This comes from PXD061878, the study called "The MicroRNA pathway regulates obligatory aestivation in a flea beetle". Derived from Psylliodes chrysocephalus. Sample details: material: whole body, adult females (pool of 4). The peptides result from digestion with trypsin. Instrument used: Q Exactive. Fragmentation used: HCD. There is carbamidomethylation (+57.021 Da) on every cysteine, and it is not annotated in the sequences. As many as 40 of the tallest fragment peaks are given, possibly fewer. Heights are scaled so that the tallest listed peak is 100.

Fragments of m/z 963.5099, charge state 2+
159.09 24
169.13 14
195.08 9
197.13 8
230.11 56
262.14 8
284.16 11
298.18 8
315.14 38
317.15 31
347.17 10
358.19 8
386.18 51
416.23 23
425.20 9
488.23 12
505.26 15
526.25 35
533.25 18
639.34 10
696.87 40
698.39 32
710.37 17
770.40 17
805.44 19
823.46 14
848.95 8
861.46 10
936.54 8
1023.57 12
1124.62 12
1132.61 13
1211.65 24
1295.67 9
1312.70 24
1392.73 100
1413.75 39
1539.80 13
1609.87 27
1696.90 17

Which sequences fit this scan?
#1 TQSPVTTSTSIIAITYDK 0.99

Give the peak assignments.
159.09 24 ?
169.13 14 int PV-CO
195.08 9 ?
197.13 8 int PV
230.11 56 b2
262.14 8 y2
284.16 11 int SPV
298.18 8 int PVT
315.14 38 ?
317.15 31 b3
347.17 10 ?
358.19 8 ?
386.18 51 ?
416.23 23 ?
425.20 9 y3
488.23 12 ?
505.26 15 ?
526.25 35 y4
533.25 18 ?
639.34 10 y5
696.87 40 ?
698.39 32 ?
710.37 17 y6
770.40 17 ?
805.44 19 y15 2+
823.46 14 y7
848.95 8 y16 2+
861.46 10 ?
936.54 8 y8
1023.57 12 y9
1124.62 12 y10
1132.61 13 ?
1211.65 24 y11
1295.67 9 y12-NH3
1312.70 24 y12
1392.73 100 ?
1413.75 39 y13
1539.80 13 ?
1609.87 27 y15
1696.90 17 y16

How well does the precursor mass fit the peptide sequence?
Calculated m/z 963.5069 implies an error of +3.1 ppm.